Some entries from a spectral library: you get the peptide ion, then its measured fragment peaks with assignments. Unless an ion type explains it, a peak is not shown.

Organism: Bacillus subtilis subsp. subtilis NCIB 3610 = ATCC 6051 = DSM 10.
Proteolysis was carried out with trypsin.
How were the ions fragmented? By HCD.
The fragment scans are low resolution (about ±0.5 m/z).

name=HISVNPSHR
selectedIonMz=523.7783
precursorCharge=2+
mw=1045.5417
m=223.1 i=77 "a2"
m=251.1 i=52 "b2"
m=312.1 i=4 "y2"
m=338.1 i=3 "b3"
m=399.1 i=2 "y3"
m=419.1 i=3 "b4-H2O"
m=437.2 i=3 "b4"
m=455.2 i=5 "y8++"
m=479.2 i=3 "y4-NH3"
m=496.2 i=11 "y4"
m=497.3 i=3 "y4 isotope"
m=515.0 i=30 "prec-H2O++"
m=551.2 i=2 "b5"
m=610.3 i=9 "y5"
m=709.3 i=6 "y6"
m=710.3 i=3 "y6 isotope"
m=717.2 i=3 "b7-H2O"
m=778.3 i=2 "y7-H2O"
m=779.3 i=6 "y7-NH3"
m=796.3 i=100 "y7"
m=797.4 i=24 "y7 isotope"
m=844.4 i=4 "a8"
m=909.3 i=22 "y8"
m=910.5 i=10 "y8 isotope"
Confidence: 99%

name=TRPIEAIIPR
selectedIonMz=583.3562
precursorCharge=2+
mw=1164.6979
m=230.1 i=4 "a2"
m=241.1 i=70 "b2-NH3"
m=255.1 i=32 "y2-NH3"
m=258.1 i=39 "b2"
m=272.2 i=18 "y2"
m=385.3 i=8 "y3"
m=454.9 i=18 "y8++"
m=498.2 i=6 "y4"
m=569.3 i=21 "y5"
m=570.2 i=5 "y5 isotope"
m=574.5 i=15 "prec-H2O++"
m=597.2 i=11 "b5"
m=598.2 i=4 "b5 isotope"
m=668.3 i=12 "b6"
m=698.3 i=17 "y6"
m=699.2 i=5 "y6 isotope"
m=753.4 i=11 "a7"
m=781.3 i=22 "b7"
m=782.4 i=9 "b7 isotope"
m=811.5 i=8 "y7"
m=866.4 i=14 "a8"
m=894.4 i=22 "b8"
m=895.4 i=7 "b8 isotope"
m=908.5 i=100 "y8"
m=909.5 i=34 "y8 isotope"
Confidence: 99%